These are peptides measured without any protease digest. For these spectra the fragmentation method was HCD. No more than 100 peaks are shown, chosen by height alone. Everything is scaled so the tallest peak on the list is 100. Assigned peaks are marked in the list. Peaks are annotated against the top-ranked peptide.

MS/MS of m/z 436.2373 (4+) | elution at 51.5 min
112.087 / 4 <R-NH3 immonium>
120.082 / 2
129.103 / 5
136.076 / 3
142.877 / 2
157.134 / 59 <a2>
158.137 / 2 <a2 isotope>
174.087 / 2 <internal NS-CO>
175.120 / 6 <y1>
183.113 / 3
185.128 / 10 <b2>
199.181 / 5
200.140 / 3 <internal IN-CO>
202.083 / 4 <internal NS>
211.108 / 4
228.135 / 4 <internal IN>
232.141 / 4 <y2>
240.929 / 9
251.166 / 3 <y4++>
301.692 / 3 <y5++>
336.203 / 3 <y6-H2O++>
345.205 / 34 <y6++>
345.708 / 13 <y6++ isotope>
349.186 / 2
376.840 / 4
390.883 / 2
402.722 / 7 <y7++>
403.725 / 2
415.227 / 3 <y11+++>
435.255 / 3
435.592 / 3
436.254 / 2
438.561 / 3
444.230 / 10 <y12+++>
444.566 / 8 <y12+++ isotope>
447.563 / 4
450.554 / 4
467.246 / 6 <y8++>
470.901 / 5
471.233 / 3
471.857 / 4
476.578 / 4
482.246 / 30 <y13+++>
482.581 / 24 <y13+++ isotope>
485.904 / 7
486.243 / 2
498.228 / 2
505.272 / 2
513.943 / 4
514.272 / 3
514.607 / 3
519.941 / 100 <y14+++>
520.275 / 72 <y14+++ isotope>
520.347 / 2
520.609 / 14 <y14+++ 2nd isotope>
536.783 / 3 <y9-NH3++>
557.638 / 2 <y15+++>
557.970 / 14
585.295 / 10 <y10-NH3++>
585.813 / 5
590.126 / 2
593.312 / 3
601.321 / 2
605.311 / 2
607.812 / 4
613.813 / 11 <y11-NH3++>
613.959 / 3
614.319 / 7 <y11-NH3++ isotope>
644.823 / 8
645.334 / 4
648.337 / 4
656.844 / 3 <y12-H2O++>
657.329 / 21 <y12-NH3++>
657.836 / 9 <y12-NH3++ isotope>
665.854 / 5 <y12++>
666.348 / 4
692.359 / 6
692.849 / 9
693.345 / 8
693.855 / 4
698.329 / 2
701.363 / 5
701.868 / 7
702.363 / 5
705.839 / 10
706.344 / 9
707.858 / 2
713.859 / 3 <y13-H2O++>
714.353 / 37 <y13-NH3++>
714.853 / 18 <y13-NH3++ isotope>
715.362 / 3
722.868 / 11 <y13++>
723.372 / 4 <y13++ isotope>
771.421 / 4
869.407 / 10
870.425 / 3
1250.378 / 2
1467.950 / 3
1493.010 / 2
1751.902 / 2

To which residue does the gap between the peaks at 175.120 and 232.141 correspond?
That is a gap of 57.021, so it matches glycine (G) (residue mass 57.021).

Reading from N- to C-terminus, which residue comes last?
Arginine, i.e. R.

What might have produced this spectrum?
AIINSGPREDSTRIGR
Chance of being right: 0.99

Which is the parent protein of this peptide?
Small ribosomal subunit protein uS7 (RPS5, P46782), residues 115 to 130.